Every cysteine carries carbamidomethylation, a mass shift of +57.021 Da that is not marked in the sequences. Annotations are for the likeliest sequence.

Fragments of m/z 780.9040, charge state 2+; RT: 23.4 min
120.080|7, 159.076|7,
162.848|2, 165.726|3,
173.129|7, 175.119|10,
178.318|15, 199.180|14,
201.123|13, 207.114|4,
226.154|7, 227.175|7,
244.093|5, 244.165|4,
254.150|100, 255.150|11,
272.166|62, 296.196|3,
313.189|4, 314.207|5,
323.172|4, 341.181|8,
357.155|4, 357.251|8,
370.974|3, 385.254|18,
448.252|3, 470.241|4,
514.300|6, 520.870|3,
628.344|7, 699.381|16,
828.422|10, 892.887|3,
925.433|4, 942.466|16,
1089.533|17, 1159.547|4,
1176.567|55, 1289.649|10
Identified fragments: 254.15 is b3-H2O, 1176.57 is b11, 385.25 is y3, 1089.53 is y9, 699.38 is y6, 942.47 is y8, 199.18 is int(II-CO), 201.12 is int(SI), 255.15 is y2-NH3, 1289.65 is b12, 175.12 is y1, 828.42 is y7, 120.08 is F immonium, 227.18 is int(II), 159.08 is b2, 628.34 is y5, 173.13 is int(SI-CO), 514.30 is y4, 244.09 is int(NE), 314.21 is int(SII), 925.43 is y8-NH3, 244.17 is a3, 1159.55 is b11-NH3, 296.20 is int(SII-H2O)
Matches:
1) ASIISFNEANELPR (0.99)
Modifications: none
Precursor mass error: -0.6 ppm
Cleavages seen: 10 of 13
Precursor neutral mass: 1559.793 Da

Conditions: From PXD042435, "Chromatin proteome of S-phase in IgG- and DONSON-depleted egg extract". Sample: Xenopus laevis. Conditions of this sample: material: egg extract replicating chromatin; fraction: band 06. Enzyme: trypsin. Instrument for these spectra: Orbitrap Fusion Lumos.